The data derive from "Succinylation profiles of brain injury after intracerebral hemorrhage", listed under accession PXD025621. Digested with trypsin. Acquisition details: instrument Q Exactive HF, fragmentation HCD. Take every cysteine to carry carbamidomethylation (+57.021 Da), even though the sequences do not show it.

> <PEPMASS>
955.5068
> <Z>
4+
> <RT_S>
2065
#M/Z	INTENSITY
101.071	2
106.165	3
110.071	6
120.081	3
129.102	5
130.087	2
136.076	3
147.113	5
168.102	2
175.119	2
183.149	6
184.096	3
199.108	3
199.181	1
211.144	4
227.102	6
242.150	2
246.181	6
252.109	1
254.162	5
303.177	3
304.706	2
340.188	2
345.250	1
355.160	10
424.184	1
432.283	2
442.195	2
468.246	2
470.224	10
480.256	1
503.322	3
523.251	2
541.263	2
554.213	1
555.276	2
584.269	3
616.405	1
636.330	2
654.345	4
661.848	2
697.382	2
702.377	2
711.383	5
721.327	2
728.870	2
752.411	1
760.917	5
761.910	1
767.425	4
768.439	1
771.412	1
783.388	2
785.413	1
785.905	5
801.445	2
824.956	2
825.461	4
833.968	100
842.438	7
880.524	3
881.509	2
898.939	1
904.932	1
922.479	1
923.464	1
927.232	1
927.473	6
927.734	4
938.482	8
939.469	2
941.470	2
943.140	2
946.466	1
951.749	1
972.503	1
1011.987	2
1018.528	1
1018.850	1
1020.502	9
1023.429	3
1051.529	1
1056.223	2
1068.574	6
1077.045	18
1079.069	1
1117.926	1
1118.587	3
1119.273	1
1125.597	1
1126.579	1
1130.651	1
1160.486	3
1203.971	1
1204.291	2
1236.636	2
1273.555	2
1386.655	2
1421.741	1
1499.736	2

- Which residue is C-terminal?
  K, lysine.

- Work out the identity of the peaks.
  y_1 +K 147.113, y_2 +V 246.181, y_3 +V 345.250, y_4 +S 432.283, y_5 +A 503.322, y_6 +I 616.405, y_14^2+ 833.968, y_19^2+ 1068.574, y_20^2+ +N 1125.597, y_30^3+ 1117.926, y_33^4+ +PEQ 927.232, b_2 +IP 211.144, b_3 +E 340.188, b_4 +Q 468.246, b_5 +S 555.276, b_6 +V 654.345, b_7 +L 767.425, b_8 +L 880.524, b_10 +LH 1130.651, b_14^2+ 785.413, b_15^2+ +N 842.438, b_20^2+ 1077.045, y_1-18 129.102, y_1-17 130.087, y_14-18^2+ 824.956, y_14-17^2+ 825.461, b_6-18 636.330, a_2 183.149, int PT 199.108, int PE 227.102, int HN 252.109, int PR 254.162, int PEQ 355.160, int PEQS 442.195, int PTGVD 470.224, int PRPE 480.256, int PEQSV 541.263, immonium Q 101.071, immonium H 110.071

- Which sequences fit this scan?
  * IPEQSVLLLHACAHNPTGVDPRPEQWKEIASVVK 99%